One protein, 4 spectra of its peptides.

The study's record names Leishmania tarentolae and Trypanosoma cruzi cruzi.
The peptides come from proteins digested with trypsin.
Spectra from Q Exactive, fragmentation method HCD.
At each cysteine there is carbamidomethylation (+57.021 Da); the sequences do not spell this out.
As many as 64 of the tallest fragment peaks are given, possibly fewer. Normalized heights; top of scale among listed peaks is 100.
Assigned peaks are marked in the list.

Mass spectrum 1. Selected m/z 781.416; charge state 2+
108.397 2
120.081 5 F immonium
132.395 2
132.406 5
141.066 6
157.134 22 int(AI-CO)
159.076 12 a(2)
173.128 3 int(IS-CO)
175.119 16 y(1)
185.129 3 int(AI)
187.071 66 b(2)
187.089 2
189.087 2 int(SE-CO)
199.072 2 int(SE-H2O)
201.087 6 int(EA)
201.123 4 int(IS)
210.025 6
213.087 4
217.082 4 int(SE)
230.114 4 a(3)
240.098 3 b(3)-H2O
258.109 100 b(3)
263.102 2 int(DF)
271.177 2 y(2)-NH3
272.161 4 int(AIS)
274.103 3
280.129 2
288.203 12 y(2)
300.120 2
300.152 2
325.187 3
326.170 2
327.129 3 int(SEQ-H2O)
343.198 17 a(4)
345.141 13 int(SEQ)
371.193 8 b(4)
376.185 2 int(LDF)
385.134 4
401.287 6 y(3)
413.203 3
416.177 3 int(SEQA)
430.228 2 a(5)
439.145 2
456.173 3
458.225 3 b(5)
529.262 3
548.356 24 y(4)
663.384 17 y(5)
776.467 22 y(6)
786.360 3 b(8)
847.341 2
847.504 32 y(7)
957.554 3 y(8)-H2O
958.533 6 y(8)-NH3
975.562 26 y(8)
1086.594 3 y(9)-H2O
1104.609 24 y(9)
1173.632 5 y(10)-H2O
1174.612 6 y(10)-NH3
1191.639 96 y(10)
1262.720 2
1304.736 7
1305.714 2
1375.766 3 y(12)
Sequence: GEAISEQALDFILR (very high, 99%)

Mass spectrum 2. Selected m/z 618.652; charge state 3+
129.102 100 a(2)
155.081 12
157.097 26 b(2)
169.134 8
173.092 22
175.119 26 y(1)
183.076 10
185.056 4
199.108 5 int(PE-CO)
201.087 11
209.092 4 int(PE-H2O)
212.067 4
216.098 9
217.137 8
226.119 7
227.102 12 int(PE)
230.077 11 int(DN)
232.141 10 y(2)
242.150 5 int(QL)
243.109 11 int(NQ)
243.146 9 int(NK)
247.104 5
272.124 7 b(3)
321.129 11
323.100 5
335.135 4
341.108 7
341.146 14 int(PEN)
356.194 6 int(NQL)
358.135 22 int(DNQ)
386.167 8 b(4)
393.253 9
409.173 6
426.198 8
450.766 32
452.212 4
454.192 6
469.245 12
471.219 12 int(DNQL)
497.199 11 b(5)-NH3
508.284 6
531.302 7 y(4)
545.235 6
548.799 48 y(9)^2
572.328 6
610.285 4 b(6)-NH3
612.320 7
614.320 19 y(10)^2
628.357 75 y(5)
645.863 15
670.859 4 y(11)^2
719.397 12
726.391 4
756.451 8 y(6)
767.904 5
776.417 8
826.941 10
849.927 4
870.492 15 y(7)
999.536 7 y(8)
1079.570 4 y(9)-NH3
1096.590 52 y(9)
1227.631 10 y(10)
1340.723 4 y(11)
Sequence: GVDNQLMPENKPWLGR (very high, 99%)

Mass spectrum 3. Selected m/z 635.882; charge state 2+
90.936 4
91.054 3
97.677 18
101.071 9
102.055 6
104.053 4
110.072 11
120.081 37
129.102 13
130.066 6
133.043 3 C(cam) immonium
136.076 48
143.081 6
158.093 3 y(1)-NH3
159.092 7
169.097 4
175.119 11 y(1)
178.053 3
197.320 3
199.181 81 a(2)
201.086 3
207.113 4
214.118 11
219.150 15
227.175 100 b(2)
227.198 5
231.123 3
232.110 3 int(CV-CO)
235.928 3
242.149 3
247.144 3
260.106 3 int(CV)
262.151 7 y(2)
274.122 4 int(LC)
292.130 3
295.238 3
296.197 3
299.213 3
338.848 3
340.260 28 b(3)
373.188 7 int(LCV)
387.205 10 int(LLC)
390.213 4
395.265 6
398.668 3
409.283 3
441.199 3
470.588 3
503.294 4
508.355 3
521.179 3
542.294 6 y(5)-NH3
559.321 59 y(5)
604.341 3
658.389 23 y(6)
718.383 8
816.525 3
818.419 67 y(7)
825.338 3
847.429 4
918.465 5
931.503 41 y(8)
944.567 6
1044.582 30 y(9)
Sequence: LLLLCVPLSSR (very high, 99%)
Probable second peptide in the scan: FVEETFAYAENTLQSR, 3+, precursor 635.64. Ions: b(2) (247.144), y(3) (390.213), y(4) (503.294), y(5) (604.341), y(6) (718.383), y(7) (847.429), y(8) (918.465)

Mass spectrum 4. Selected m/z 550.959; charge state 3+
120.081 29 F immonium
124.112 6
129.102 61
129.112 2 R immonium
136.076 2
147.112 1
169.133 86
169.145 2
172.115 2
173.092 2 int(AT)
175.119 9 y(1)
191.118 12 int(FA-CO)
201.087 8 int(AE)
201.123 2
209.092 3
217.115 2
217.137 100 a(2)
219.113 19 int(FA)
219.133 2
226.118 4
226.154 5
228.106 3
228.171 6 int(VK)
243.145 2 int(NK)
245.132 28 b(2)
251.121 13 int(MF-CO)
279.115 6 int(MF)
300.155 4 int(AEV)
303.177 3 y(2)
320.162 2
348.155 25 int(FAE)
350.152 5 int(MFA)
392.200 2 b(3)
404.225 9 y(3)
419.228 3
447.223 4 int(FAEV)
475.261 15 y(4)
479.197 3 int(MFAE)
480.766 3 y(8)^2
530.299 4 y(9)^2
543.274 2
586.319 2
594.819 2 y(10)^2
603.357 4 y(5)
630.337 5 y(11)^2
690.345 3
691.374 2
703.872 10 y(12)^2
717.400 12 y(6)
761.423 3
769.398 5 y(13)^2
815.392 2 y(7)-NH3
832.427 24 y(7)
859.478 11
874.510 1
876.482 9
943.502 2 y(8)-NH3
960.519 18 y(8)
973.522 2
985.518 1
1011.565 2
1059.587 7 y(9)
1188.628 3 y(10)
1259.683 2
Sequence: IMFAEVKDNKATQR (very high, 99%)

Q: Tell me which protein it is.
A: Uncharacterized protein (LtaPh_2822600, A0A640KM97, Leishmania tarentolae).

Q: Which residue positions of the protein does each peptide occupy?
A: LLLLCVPLSSR (167-177), GEAISEQALDFILR (262-275), GVDNQLMPENKPWLGR (276-291), IMFAEVKDNKATQR (292-305).

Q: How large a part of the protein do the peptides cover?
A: Residues covered: 55; residues in the protein: 330; coverage: 17%.